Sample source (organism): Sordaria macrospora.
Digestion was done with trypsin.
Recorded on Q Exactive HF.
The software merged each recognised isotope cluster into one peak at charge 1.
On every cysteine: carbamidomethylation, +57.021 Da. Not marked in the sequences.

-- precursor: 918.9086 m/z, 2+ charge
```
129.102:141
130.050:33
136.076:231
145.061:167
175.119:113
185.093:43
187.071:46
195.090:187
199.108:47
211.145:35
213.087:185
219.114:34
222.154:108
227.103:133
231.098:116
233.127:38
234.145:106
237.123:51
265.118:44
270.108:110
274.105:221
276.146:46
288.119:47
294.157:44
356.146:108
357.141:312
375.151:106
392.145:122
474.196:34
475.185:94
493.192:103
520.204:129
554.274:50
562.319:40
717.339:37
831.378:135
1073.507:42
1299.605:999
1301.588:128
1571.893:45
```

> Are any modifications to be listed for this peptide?
No, nothing to report.

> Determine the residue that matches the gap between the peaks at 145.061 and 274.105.
The two peaks differ by 129.044; this matches glutamate (E), residue mass 129.043.

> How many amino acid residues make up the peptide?
15 amino acid residues.

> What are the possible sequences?
SGETYPEEINYTFMR - 99%

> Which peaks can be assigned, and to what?
136.08 imm. Y; 145.06 b2; 175.12 y1; 187.07 int(GE); 199.11 int(PE-CO); 213.09 int(ET-H2O); 227.10 int(PE); 231.10 int(ET); 237.12 int(TY-CO); 265.12 int(TY); 270.11 int(GET-H2O); 274.11 b3; 288.12 int(GET); 356.15 int(PEE); 357.14 b4-H2O; 375.15 b4; 520.20 b5-H2O; 554.27 y4; 717.34 y5; 831.38 y6; 1073.51 y8; 1299.61 y10